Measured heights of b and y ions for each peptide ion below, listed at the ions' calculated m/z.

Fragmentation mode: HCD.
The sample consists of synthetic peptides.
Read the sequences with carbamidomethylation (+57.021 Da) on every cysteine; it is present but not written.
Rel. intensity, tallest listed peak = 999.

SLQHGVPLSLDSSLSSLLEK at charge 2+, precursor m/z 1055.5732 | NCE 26
466.241	200	b4
523.262	100	b5
622.331	999	b6
891.486	300	y17^2
1488.816	599	y14

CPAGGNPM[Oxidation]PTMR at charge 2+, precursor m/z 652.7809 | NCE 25
175.119	120	y1
258.091	150	b2
329.128	450	b3
407.207	120	y3
504.260	390	y4
524.239	200	y10^2
557.214	370	b6
572.766	569	y11^2
748.348	999	y6
801.302	120	b8
919.412	180	y8
976.434	689	y9
1047.471	380	y10

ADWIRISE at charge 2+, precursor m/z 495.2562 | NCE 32
148.060	190	y1
187.071	210	b2
235.092	200	y2
348.177	10	y3
373.151	90	b3
402.224	40	y6^2
504.278	629	y4
617.362	999	y5
642.336	220	b5
755.420	60	b6
803.441	819	y6
842.452	50	b7
918.468	250	y7

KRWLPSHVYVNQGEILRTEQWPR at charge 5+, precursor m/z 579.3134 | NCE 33
175.119	280	y1
272.172	160	y2
453.259	360	b7^2
458.251	110	y3
460.923	80	b11^3
486.754	120	y7^2
502.793	599	b8^2
543.296	749	y8^2
584.325	539	b9^2
586.310	80	y4
599.838	999	y9^2
603.325	60	b15^3
633.859	290	b10^2
664.359	470	y10^2
690.880	270	b11^2
692.870	819	y11^2
756.900	100	y12^2
768.452	40	b6
783.420	80	b13^2
816.400	70	y6
1004.579	50	b8

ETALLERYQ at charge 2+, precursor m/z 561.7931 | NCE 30
147.076	200	y1
231.098	140	b2
302.135	240	b3
310.140	30	y2
354.687	40	y5^2
411.229	30	y6^2
415.219	90	b4
446.748	10	y7^2
466.241	170	y3
528.303	20	b5
595.283	699	y4
708.367	999	y5
813.446	40	b7
821.452	370	y6
892.489	430	y7
976.510	60	b8
993.536	20	y8

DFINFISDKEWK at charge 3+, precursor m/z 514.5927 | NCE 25
147.113	20	y1
263.103	240	b2
333.192	90	y2
376.187	20	b3
396.698	40	y6^2
453.240	30	y7^2
526.774	100	y8^2
583.796	549	y9^2
590.330	20	y4
637.298	10	b5
640.338	999	y10^2
705.357	10	y5
713.872	20	y11^2
792.389	110	y6
905.473	70	y7
1052.541	50	y8

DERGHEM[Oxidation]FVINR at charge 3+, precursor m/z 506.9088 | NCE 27
175.119	100	y1
289.162	200	y2
298.133	300	b5^2
362.654	899	b6^2
402.246	899	y3
436.172	999	b7^2
501.314	799	y4
509.706	500	b8^2
559.240	200	b9^2
595.258	699	b5
648.383	999	y5
724.301	200	b6
795.418	300	y6

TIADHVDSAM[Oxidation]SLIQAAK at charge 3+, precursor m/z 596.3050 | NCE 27
147.113	100	y1
215.139	340	b2
218.150	70	y2
265.668	20	y5^2
286.176	20	b3
289.187	130	y3
322.211	20	y6^2
365.727	20	y7^2
417.246	210	y4
420.198	40	b8^2
439.244	160	y8^2
455.717	70	b9^2
474.763	10	y9^2
518.279	10	y10^2
529.235	120	b10^2
530.330	599	y5
572.751	70	b11^2
629.293	20	b12^2
637.330	50	b6
643.414	210	y6
685.835	20	b13^2
693.856	120	y13^2
730.446	659	y7
751.369	60	y14^2
752.357	80	b7
785.383	20	b15^2
786.888	999	y15^2
839.389	110	b8
877.481	170	y8
910.427	300	b9
948.518	30	y9
1035.550	30	y10
1057.462	50	b10
1144.494	50	b11
1150.577	90	y11
1249.646	20	y12
1257.578	20	b12

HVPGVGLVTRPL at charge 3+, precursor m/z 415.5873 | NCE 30
132.102	130	y1
229.155	180	y2
237.135	589	b2
245.642	20	b5^2
274.153	20	b6^2
293.190	70	y5^2
385.256	100	y3
391.209	310	b4
486.303	999	y4
490.277	70	b5
547.299	539	b6
585.372	869	y5
660.383	210	b7
698.456	70	y6
755.477	180	y7

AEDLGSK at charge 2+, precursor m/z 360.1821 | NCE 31
147.113	776	y1
201.087	421	b2
234.145	460	y2
291.166	999	y3
316.114	145	b3
404.250	749	y4
519.277	999	y5
648.320	434	y6

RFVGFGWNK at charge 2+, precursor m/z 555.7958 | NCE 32
147.113	500	y1
261.156	659	y2
304.177	60	b2
332.682	20	b6^2
403.245	140	b3
425.722	20	b7^2
447.235	80	y3
460.267	130	b4
504.257	120	y4
607.335	330	b5
651.325	30	y5
664.357	999	b6
708.346	60	y6
807.415	60	y7
850.436	799	b7
954.483	40	y8
964.479	569	b8

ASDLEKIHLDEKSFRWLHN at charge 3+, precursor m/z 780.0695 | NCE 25
608.815	999	y9^2
847.942	500	y13^2
976.510	500	y15^2
1035.044	500	b17^2

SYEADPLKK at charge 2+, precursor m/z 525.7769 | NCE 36
147.113	100	y1
243.176	30	y4^2
251.103	370	b2
275.208	280	y2
380.145	80	b3
388.292	40	y3
482.261	40	y8^2
485.345	999	y4
600.372	100	y5
671.409	370	y6
800.451	699	y7
963.515	30	y8

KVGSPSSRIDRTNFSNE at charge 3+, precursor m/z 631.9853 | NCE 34
148.060	60	y1
228.171	40	b2
262.103	30	y2
349.135	10	y3
514.280	10	b10^2
626.307	130	y10^2
761.866	140	y13^2
805.382	50	y14^2
833.893	999	y15^2
867.396	60	y7
883.427	619	y16^2